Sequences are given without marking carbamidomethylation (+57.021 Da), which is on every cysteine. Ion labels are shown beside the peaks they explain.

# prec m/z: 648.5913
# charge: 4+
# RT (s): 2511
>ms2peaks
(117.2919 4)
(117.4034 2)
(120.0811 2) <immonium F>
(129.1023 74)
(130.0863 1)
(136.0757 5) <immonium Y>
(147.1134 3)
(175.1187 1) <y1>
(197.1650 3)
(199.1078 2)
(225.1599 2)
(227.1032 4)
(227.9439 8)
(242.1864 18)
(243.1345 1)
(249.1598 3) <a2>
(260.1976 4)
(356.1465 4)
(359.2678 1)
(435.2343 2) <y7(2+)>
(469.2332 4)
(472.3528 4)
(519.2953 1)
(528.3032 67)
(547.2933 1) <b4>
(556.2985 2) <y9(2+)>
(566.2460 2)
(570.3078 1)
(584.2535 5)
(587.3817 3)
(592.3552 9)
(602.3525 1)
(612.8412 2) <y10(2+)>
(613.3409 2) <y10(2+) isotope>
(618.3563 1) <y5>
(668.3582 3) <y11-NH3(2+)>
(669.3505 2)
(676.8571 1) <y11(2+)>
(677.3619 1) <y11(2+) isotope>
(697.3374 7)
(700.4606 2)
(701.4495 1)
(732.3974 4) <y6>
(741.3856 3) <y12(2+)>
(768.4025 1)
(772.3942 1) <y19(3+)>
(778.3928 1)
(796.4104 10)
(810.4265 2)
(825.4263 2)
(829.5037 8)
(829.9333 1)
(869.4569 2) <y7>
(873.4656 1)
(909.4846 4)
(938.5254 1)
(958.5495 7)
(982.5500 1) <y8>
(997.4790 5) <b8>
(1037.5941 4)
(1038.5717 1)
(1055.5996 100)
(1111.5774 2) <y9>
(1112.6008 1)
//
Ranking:
* YLNRFSSELEQIELHNSIKDR (good)
Mods: none
Elemental formula: C113H179N33O37
Monoisotopic mass: 2590.3140 Da
Mass error: +8.5 ppm
Bond coverage: 12 of 20
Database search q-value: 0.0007

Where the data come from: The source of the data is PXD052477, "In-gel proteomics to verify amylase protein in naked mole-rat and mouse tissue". The study's record names Mus musculus and Heterocephalus glaber. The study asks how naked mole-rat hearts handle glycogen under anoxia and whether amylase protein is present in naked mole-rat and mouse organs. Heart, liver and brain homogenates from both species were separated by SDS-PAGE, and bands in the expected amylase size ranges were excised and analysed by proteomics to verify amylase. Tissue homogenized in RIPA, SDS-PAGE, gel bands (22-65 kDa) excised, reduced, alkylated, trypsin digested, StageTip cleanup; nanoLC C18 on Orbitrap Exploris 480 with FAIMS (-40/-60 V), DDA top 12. Recorded for this sample: extract: in-gel tryptic digest. Peptides were produced with trypsin as the protease. Precursors were fragmented using HCD; instrument: Orbitrap Exploris 480.